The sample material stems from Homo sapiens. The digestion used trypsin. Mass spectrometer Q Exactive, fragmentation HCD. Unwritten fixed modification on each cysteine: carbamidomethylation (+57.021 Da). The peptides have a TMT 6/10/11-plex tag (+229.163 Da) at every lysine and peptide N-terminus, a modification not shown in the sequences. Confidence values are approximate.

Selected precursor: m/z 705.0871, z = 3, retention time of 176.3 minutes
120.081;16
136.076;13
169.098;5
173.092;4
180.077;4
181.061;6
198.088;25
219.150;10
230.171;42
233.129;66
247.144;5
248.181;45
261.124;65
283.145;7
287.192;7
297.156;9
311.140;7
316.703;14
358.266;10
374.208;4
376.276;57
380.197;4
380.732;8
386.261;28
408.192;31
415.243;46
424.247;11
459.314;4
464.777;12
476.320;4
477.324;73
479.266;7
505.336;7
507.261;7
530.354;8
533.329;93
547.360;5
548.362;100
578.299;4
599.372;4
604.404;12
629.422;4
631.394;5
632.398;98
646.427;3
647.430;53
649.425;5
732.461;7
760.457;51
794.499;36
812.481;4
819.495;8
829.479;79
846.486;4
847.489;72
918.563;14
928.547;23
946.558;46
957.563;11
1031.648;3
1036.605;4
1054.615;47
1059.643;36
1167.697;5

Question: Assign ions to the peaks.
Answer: 376.276 y1; 477.324 y2; 548.362 y3; 647.430 y4; 794.499 y5; 957.563 y6; 1054.615 y7; 1167.697 y8; 287.192 b1; 386.261 b2; 533.329 b3; 632.398 b4; 760.457 b5; 847.489 b6; 946.558 b7; 1059.643 b8; 459.314 y2-H2O; 530.354 y3-H2O; 629.422 y4-H2O; 1036.605 y7-H2O; 829.479 b6-H2O; 928.547 b7-H2O; 358.266 a2; 505.336 a3; 604.404 a4; 732.461 a5; 819.495 a6; 918.563 a7; 1031.648 a8; 173.092 internal-AT; 219.150 internal-VF-CO; 233.129 internal-PY-CO; 247.144 internal-VF; 261.124 internal-PY; 283.145 internal-YF-CO; 311.140 internal-YF; 374.208 internal-LPY; 408.192 internal-PYF; 507.261 internal-PYFV; 578.299 internal-PYFVA; 120.081 imm F; 136.076 imm Y; 230.171 cleaved tag

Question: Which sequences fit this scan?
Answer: GVFVQSVLPYFVATK
ID confidence: high

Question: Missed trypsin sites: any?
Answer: None.